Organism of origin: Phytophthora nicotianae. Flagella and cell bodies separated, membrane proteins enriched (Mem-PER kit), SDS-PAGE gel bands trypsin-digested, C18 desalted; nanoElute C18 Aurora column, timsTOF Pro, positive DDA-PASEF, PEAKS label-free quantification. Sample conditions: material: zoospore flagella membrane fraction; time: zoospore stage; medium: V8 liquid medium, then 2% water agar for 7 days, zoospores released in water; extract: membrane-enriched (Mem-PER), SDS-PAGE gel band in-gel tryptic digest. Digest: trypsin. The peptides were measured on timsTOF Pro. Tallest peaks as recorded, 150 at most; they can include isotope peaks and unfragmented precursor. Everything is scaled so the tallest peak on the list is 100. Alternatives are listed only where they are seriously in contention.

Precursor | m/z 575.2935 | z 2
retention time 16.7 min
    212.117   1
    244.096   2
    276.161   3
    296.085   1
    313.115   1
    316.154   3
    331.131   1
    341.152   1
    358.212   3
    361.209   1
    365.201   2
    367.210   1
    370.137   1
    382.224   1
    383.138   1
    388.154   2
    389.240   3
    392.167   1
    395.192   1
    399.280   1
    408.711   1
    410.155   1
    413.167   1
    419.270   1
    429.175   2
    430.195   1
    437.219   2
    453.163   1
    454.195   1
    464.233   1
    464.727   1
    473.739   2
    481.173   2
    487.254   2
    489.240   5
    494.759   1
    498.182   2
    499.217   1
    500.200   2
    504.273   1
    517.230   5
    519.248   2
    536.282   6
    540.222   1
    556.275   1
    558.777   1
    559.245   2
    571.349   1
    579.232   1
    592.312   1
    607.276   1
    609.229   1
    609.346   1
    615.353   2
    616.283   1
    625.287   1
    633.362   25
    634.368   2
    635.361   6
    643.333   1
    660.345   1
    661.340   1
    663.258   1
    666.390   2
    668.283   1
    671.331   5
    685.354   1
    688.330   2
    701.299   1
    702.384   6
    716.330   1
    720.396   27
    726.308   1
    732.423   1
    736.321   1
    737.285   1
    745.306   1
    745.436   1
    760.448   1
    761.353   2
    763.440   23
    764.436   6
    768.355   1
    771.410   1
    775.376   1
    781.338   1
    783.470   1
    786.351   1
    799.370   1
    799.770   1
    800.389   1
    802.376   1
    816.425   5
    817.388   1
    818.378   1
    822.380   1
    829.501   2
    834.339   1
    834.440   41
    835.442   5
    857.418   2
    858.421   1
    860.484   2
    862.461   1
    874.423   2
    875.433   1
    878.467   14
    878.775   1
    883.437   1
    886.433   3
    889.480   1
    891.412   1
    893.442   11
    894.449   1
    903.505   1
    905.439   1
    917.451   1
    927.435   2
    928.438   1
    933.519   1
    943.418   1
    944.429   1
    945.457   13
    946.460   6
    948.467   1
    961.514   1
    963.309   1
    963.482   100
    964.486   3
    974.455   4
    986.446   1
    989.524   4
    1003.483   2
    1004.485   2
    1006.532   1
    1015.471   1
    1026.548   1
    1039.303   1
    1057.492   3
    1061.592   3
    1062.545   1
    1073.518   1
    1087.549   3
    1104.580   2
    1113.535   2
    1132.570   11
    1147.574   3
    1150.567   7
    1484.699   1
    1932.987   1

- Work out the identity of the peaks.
  276.161 -> y2 | 389.240 -> y3 | 633.362 -> y5 | 720.396 -> y6 | 834.440 -> y7 | 963.482 -> y8 | 1062.545 -> y9 | 316.154 -> b3 | 430.195 -> b4 | 517.230 -> b5 | 761.353 -> b7 | 874.423 -> b8 | 1003.483 -> b9 | 615.353 -> y5-H2O | 702.384 -> y6-H2O | 816.425 -> y7-H2O | 408.711 -> y7-H2O^2 | 945.457 -> y8-H2O | 473.739 -> y8-NH3^2 | 413.167 -> b4-NH3 | 499.217 -> b5-H2O | 500.200 -> b5-NH3 | 857.418 -> b8-NH3 | 986.446 -> b9-NH3 | 244.096 -> internal EN | 358.212 -> internal PFI | 487.254 -> internal PFIE | 634.368 -> y5+i | 835.442 -> y7+i | 858.421 -> b8-NH3+i | 875.433 -> b8+i | 946.460 -> y8-H2O+i | 964.486 -> y8+i | 1004.485 -> b9+i

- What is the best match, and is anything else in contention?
  SVENSPFIEK
Certainty: 99%